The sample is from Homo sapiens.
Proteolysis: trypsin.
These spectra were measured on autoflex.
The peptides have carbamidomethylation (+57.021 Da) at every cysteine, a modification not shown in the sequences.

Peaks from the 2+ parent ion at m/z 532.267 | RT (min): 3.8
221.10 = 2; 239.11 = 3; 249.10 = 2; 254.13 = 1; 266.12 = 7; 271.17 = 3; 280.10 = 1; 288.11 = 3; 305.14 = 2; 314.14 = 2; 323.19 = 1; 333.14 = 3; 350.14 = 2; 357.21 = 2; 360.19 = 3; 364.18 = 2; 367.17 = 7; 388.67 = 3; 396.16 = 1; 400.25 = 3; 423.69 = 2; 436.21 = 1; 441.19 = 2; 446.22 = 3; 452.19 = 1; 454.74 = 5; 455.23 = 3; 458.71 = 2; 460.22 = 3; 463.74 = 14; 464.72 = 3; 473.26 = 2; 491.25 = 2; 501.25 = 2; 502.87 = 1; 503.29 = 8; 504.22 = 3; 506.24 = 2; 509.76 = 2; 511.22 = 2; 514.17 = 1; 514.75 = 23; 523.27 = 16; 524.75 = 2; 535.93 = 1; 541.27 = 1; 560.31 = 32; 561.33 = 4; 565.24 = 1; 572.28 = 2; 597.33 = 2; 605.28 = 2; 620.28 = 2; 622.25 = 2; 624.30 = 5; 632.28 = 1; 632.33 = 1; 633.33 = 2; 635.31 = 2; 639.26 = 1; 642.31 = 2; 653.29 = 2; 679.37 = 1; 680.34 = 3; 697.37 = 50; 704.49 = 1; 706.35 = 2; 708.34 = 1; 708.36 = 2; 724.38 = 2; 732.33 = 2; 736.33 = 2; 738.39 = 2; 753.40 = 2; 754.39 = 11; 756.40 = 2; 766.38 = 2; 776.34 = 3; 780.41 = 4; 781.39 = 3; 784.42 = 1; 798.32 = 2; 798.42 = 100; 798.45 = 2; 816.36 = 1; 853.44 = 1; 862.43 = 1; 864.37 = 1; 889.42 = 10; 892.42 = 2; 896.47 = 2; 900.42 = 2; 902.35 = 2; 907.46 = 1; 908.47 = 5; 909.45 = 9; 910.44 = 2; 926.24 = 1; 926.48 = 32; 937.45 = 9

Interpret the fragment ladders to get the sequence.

The 2+ precursor at m/z 532.267 corresponds to a neutral mass of 1062.519 Da.

Take water plus a proton (19.018) as the start and read the y series from the C-terminus:
y? 503.29: +484.27 = a gap (residues unknown)
y? 560.31: +57.02 = G
y? 697.37: +137.06 = H
y? 798.42: +101.05 = T
y? 926.48: +128.06 = Q
Going from the last y ion to the whole peptide (MH+): 137.05 = H

The b ions, taken from the N-terminus, build up from a proton (1.007):
b2 266.12: +265.11 = perhaps H + Q (order unknown)
b3 367.17: +101.05 = T
b4 504.22: +137.05 = H
b? 776.34: +272.12 = a gap (residues unknown)
b? 889.42: +113.08 = L/I
Spacing between the final b ion and MH+ minus water: 156.10 = R

Joining the ladders at b 776.34 and y 503.29: 215.10 = perhaps N + T, or Q + S (order unknown)

Reading, N- to C-terminus: HQTHG[215.10 Da]LR (unresolved stretches are given as masses). L stands for leucine or isoleucine, which have the same mass.

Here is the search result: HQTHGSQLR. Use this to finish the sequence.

- SQ: calculated 215.091, observed 215.10
Its calculated mass is 1062.532 Da, and the precursor gives 1062.519.

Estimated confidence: 99%
Interpreted peaks:
221.10	int. TH-H2O
239.11	int. TH
249.10	b2-NH3
266.12	b2
271.17	y2-NH3
350.14	b3-NH3
367.17	b3
388.67	b7(2+)
436.21	b8-H2O(2+)
454.74	y8-H2O(2+)
455.23	y8-NH3(2+)
463.74	y8(2+)
503.29	y4
504.22	b4
523.27	parent-H2O(2+)
560.31	y5
679.37	y6-H2O
680.34	y6-NH3
697.37	y6
776.34	b7
780.41	y7-H2O
781.39	y7-NH3
798.42	y7
889.42	b8
908.47	y8-H2O
909.45	y8-NH3
926.48	y8